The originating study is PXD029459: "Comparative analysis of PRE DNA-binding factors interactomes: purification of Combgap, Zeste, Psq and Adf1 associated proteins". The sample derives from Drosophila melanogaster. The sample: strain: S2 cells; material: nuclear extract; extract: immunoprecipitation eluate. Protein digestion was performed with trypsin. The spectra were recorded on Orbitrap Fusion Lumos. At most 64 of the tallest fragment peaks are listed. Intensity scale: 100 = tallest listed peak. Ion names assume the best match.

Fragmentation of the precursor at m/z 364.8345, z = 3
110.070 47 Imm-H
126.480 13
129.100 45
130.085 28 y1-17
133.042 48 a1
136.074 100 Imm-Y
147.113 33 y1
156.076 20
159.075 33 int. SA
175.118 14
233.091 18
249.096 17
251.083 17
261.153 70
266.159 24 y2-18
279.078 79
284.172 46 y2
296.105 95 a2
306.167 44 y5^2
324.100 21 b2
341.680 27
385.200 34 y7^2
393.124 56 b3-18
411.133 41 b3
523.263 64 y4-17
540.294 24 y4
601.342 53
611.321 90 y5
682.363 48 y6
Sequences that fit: {"C(+57.02)YSAAQQHK": "99%"}
Mods: carbamidomethylation on C1
Error: -0.1 ppm
Share of listed intensity explained: 70%
Bond coverage: 6 of 8
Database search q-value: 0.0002
From protein: ATPase family AAA domain-containing protein 3A homolog (bor, Q9VEX6)